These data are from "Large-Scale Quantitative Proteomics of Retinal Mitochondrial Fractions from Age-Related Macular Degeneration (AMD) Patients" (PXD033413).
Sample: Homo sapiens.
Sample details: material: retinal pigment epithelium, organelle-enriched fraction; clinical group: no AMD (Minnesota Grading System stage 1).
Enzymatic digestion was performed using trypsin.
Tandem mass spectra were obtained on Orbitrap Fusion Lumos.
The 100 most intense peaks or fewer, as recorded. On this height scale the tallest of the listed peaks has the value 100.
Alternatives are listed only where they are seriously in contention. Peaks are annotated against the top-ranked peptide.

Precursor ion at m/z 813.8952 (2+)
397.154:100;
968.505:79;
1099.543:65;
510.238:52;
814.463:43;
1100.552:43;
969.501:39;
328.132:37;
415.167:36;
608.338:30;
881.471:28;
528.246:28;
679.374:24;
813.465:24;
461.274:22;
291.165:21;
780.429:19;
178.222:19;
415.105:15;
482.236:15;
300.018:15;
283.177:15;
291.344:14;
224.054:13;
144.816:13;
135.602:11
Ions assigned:
  291.165 y3 +GSK
  461.274 y5 +GL
  608.338 y6 +F
  679.374 y7 +A
  780.429 y8 +T
  881.471 y9 +T
  968.505 y10 +S
  1099.543 y11 +M
  328.132 b3 +C[+39.9949]IA
  415.167 b4 +S
  528.246 b5 +L
  397.154 b4-H2O
  510.238 b5-H2O
  969.501 y10 iso1
  1100.552 y11 iso1
Leading candidate: C[+39.9949]IASLMSTTAFGLGSK
Est. probability: 0.70
Could also be: none found
Measured neutral mass: 1625.776 Da